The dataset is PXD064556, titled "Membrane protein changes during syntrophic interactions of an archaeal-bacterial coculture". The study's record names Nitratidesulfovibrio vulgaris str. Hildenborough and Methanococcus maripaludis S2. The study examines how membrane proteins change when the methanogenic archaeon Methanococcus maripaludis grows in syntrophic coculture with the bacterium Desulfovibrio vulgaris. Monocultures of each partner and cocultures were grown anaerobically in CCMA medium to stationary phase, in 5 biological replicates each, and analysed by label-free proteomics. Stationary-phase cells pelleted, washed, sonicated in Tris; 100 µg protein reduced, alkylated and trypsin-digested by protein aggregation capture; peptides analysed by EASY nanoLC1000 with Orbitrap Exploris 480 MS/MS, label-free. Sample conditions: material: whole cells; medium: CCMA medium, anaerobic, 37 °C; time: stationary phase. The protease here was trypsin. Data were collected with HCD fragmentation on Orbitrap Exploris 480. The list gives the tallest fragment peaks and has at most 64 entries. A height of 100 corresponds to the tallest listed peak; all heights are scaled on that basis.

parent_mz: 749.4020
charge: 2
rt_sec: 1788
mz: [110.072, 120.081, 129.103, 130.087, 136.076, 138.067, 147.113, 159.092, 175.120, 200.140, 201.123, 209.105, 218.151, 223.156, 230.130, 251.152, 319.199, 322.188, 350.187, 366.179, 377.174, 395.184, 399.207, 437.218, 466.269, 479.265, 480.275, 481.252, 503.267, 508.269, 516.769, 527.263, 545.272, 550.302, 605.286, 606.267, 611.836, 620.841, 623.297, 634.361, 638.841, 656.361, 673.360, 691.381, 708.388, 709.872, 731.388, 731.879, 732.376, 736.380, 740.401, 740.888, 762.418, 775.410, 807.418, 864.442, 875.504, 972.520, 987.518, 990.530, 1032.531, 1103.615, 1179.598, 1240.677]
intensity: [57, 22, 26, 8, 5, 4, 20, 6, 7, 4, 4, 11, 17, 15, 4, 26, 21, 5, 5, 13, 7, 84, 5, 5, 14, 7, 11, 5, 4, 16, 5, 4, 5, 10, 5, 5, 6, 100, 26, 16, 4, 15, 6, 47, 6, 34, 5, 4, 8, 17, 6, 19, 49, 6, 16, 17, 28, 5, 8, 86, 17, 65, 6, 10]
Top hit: WAHLDIAGPAFTAK (0.99)
Modifications: none
Elemental formula: C71H104N18O18
Error: +7.9 ppm
Matched intensity: 88%
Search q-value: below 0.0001
Organism: Nitratidesulfovibrio vulgaris
Measured neutral mass: 1496.789 Da
Ions assigned:
110.07 immonium H
120.08 immonium F
129.10 y1-H2O
130.09 y1-NH3
147.11 y1
159.09 immonium W
200.14 y2-H2O
201.12 y2-NH3
209.11 internal-AH
218.15 y2
223.16 internal-HL-CO
230.13 a2
251.15 internal-HL
319.20 y3
322.19 internal-AHL
366.18 internal-HLD
377.17 b3-H2O
395.18 b3
437.22 internal-AHLD
466.27 y4
479.27 internal-HLDI
480.28 a4
481.25 b9^2
508.27 b4
516.77 b10^2
605.29 b5-H2O
611.84 y12-H2O^2
620.84 y12^2
623.30 b5
634.36 y6
656.36 y13^2
691.38 y7
708.39 a6
736.38 b6
740.40 parent-H2O^2
740.89 parent-NH3^2
762.42 y8
807.42 b7
864.44 b8
875.50 y9
972.52 y10-H2O
990.53 y10
1032.53 b10
1103.62 y11
1179.60 b11
1240.68 y12